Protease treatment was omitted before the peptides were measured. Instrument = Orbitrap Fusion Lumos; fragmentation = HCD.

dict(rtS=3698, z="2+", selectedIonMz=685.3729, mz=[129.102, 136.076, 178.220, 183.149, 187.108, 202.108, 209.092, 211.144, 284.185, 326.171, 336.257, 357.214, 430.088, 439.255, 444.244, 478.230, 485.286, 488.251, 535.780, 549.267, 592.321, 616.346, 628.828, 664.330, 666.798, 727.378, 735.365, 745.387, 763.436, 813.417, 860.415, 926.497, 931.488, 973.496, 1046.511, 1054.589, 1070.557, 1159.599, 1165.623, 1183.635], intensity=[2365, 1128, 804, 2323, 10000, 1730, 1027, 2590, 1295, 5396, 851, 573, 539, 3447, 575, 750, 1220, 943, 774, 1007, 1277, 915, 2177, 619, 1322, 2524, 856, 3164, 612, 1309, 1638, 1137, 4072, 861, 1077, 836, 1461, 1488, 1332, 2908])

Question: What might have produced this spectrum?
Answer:
1. IPLDPVAGYKEPA (99%)

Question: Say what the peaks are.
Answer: 136.076 = imm(Y) | 183.149 = a2 | 187.108 = y2 | 211.144 = b2 | 326.171 = int. PLD | 439.255 = b4 | 444.244 = y4 | 478.230 = int. GYKE | 488.251 = int. PVAGY | 592.321 = b11 2+ | 616.346 = int. PVAGYK | 628.828 = y12 2+ | 664.330 = y6 | 735.365 = y7 | 763.436 = b8 | 926.497 = b9 | 931.488 = y9 | 1046.511 = y10 | 1054.589 = b10 | 1159.599 = y11 | 1165.623 = b11-H2O | 1183.635 = b11

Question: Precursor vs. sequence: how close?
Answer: The calculated m/z is 685.3717, so the error is +1.7 ppm.

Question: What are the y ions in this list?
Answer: y2, y4, y6, y7, y9, y10, y11 and y12.

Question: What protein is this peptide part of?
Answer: Alpha-2-HS-glycoprotein (AHSG, P12763, Bos taurus), residues 19 to 31.